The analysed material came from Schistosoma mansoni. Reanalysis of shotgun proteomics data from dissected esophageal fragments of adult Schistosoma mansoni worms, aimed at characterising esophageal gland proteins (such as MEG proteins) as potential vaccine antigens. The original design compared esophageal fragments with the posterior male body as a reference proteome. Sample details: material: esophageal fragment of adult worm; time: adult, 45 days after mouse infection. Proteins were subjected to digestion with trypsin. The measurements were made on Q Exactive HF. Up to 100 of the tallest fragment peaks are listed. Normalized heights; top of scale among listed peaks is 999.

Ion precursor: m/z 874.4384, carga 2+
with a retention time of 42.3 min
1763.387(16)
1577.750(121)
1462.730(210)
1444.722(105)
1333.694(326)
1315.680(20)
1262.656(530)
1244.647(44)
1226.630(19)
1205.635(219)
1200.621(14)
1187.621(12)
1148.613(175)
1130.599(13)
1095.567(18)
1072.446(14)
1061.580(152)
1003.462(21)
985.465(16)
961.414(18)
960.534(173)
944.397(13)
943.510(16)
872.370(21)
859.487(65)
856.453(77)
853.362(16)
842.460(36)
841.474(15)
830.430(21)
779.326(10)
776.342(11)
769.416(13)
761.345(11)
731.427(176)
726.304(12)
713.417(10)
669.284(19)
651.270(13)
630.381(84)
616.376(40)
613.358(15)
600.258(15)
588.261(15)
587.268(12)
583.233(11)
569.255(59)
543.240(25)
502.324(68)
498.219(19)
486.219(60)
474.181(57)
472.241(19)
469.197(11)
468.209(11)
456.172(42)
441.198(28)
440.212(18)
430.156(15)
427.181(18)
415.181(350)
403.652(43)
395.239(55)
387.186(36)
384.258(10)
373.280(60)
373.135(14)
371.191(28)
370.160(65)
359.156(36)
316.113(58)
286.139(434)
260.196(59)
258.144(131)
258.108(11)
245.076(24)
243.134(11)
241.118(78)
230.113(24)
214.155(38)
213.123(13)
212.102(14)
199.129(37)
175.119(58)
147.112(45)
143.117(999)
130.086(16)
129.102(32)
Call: (+57.02)-LDEAGGSTTQTQELLK
Posterior probability: 0.70
Other possibilities: other - 0.30
Neutral mass: 1746.862 Da
Annotation:
m/z 143.117: a1
m/z 1262.656: y12
m/z 286.139: b2
m/z 415.181: b3
m/z 1333.694: y13
m/z 1205.635: y11
m/z 1462.730: y14
m/z 731.427: y6
m/z 1148.613: y10
m/z 960.534: y8
m/z 1061.580: y9
m/z 258.144: a2
m/z 1577.750: y15
m/z 1444.722: y14-18
m/z 630.381: y5
m/z 502.324: y4
m/z 859.487: y7
m/z 486.219: b4
m/z 373.280: y3
m/z 260.196: y2
m/z 316.113: int. DEA
m/z 147.112: y1
m/z 1244.647: y12-18
m/z 359.156: int. TQE
m/z 387.186: a3
m/z 842.460: y7-17
m/z 129.102: y1-18
m/z 371.191: int. QEL
m/z 543.240: b5
m/z 230.113: int. TQ
m/z 245.076: int. DE
m/z 1315.680: y13-18
m/z 669.284: b7-18
m/z 472.241: int. TQEL
m/z 130.086: y1-17
m/z 943.510: y8-17
m/z 600.258: b6
m/z 841.474: y7-18
m/z 613.358: y5-17
m/z 373.135: int. DEAG
m/z 212.102: int. TQ-18
m/z 1130.599: y10-18
m/z 1187.621: y11-18
m/z 258.108: int. QE
m/z 243.134: int. EL
m/z 468.209: b4-18
m/z 713.417: y6-18